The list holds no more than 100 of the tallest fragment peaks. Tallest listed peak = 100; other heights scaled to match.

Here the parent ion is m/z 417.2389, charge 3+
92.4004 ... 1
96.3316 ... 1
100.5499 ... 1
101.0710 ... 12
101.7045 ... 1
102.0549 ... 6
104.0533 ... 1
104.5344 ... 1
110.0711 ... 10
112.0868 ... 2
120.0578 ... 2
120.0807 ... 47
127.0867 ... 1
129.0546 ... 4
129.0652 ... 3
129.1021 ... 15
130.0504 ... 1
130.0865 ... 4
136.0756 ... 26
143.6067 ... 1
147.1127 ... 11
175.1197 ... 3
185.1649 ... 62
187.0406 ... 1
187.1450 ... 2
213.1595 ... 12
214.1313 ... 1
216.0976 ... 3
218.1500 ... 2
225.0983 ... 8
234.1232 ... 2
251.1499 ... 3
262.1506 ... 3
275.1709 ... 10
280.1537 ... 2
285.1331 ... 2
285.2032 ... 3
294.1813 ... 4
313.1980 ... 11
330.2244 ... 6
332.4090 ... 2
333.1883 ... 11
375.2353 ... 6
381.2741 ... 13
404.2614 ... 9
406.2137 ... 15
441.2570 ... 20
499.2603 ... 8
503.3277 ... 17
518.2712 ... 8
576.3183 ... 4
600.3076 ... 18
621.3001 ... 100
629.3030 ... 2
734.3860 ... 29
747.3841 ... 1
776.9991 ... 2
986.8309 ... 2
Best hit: (cam)-VRGETFVTRK, tentative; or VRGE(cam)TFVTRK, speculative
Neutral mass: 1248.695 Da
Peaks accounted for, assuming the first: 147.1127 y1; 404.2614 y3; 503.3277 y4; 313.1980 b2; 499.2603 b4; 600.3076 b5; 747.3841 b6; 130.0865 y1-NH3; 129.1021 a1; 285.2032 a2; 102.0549 immonium E; 112.0868 immonium R-NH3; 120.0807 immonium F

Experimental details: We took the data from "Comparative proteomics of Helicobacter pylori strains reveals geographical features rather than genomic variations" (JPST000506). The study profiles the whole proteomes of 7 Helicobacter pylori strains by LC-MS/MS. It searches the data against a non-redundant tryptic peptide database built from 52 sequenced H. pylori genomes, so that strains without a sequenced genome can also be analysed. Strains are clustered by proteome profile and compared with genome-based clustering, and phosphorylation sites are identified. Conditions of this sample: organism: Helicobacter pylori. Proteolysis was carried out with trypsin.